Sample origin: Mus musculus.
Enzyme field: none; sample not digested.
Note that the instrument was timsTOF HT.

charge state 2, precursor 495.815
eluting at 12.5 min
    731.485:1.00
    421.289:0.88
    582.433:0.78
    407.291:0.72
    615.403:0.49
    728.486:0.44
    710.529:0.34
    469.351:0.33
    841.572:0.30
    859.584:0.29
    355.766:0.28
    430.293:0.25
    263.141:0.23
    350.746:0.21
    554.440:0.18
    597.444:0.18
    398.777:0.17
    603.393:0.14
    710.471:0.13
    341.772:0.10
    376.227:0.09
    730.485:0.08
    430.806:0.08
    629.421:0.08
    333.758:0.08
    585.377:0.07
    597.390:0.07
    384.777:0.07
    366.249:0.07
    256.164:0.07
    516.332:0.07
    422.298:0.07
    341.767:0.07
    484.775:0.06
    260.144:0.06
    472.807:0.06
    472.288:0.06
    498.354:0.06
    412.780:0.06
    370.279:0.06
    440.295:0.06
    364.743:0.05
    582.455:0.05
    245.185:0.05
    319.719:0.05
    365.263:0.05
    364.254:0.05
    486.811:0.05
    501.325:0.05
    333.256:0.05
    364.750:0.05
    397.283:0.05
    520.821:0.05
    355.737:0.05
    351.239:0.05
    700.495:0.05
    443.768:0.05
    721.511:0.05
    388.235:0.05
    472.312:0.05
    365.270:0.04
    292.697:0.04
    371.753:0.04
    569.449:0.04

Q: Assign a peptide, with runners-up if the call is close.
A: MKKKVLLM
How sure: 0.99

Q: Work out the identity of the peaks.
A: y6 731.485; b7++ 421.289; b5 615.403; b6 728.486; int(KKVL) 469.351; b7 841.572; y7 859.584; y7++ 430.293; y2 263.141; y5 603.393; b6-H2O 710.471; y3 376.227; b5-H2O 597.390; y6++ 366.249; b4 516.332; b2 260.144; b7-NH3++ 412.780; b6++ 364.743; prec-H2O++ 486.811; b6-H2O++ 355.737; a6 700.495; b3 388.235

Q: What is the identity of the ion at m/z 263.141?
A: m/z 263.141 is labelled y2, which refers to the last 2 residues (LM), charge 1+.